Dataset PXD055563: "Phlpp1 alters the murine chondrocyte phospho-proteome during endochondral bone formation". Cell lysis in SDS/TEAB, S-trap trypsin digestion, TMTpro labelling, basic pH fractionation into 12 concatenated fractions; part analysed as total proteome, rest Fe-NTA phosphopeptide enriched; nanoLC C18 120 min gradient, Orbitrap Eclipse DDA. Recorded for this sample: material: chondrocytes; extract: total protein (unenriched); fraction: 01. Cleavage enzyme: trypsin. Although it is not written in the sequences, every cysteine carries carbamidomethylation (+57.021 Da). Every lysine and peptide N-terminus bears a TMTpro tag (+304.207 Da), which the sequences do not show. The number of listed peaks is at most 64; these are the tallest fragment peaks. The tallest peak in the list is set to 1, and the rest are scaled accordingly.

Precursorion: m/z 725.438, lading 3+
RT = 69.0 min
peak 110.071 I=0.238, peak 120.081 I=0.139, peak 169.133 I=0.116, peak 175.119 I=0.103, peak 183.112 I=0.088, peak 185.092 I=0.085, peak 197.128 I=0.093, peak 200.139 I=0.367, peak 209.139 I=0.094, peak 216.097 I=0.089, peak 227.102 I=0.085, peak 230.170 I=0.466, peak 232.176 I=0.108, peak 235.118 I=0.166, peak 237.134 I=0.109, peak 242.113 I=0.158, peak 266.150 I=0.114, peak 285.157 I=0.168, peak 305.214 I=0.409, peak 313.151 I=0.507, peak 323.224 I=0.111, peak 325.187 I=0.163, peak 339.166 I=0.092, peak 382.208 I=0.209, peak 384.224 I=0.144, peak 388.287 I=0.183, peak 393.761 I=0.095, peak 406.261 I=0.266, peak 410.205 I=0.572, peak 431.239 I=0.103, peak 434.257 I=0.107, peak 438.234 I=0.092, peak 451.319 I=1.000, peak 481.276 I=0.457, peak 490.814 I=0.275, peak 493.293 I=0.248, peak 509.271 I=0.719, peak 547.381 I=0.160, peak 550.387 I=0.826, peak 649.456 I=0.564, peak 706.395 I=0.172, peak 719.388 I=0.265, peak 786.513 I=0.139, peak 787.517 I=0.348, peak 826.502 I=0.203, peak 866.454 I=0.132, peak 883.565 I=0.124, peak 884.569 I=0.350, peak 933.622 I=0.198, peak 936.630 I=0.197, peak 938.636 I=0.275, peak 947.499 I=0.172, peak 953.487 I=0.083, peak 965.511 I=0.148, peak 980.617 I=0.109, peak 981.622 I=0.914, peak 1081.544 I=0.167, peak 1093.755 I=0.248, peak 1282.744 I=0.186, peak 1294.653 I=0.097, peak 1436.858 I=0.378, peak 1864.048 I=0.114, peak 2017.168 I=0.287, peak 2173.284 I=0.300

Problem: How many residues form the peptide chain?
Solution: A total of 11 residues.

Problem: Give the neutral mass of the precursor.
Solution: (m/z − 1.00728) × 3 = 2173.292 Da.

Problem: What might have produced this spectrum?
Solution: TSPEFSQPLKK [99%]

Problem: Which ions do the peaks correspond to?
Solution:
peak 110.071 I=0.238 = ?, peak 120.081 I=0.139 = imm F, peak 169.133 I=0.116 = ?, peak 175.119 I=0.103 = ?, peak 183.112 I=0.088 = ?, peak 185.092 I=0.085 = ?, peak 197.128 I=0.093 = ?, peak 200.139 I=0.367 = ?, peak 209.139 I=0.094 = ?, peak 216.097 I=0.089 = ?, peak 227.102 I=0.085 = ?, peak 230.170 I=0.466 = ?, peak 232.176 I=0.108 = ?, peak 235.118 I=0.166 = ?, peak 237.134 I=0.109 = ?, peak 242.113 I=0.158 = ?, peak 266.150 I=0.114 = ?, peak 285.157 I=0.168 = ?, peak 305.214 I=0.409 = intact tag, peak 313.151 I=0.507 = ?, peak 323.224 I=0.111 = ?, peak 325.187 I=0.163 = ?, peak 339.166 I=0.092 = ?, peak 382.208 I=0.209 = ?, peak 384.224 I=0.144 = ?, peak 388.287 I=0.183 = ?, peak 393.761 I=0.095 = ?, peak 406.261 I=0.266 = b1, peak 410.205 I=0.572 = ?, peak 431.239 I=0.103 = ?, peak 434.257 I=0.107 = ?, peak 438.234 I=0.092 = ?, peak 451.319 I=1.000 = y1, peak 481.276 I=0.457 = ?, peak 490.814 I=0.275 = ?, peak 493.293 I=0.248 = b2, peak 509.271 I=0.719 = ?, peak 547.381 I=0.160 = y4^2+, peak 550.387 I=0.826 = ?, peak 649.456 I=0.564 = ?, peak 706.395 I=0.172 = ?, peak 719.388 I=0.265 = b4, peak 786.513 I=0.139 = ?, peak 787.517 I=0.348 = ?, peak 826.502 I=0.203 = ?, peak 866.454 I=0.132 = b5, peak 883.565 I=0.124 = ?, peak 884.569 I=0.350 = ?, peak 933.622 I=0.198 = ?, peak 936.630 I=0.197 = ?, peak 938.636 I=0.275 = ?, peak 947.499 I=0.172 = ?, peak 953.487 I=0.083 = b6, peak 965.511 I=0.148 = ?, peak 980.617 I=0.109 = ?, peak 981.622 I=0.914 = ?, peak 1081.544 I=0.167 = b7, peak 1093.755 I=0.248 = y4, peak 1282.744 I=0.186 = ?, peak 1294.653 I=0.097 = ?, peak 1436.858 I=0.378 = ?, peak 1864.048 I=0.114 = ?, peak 2017.168 I=0.287 = ?, peak 2173.284 I=0.300 = ?

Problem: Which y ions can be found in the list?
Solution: y1 and y4.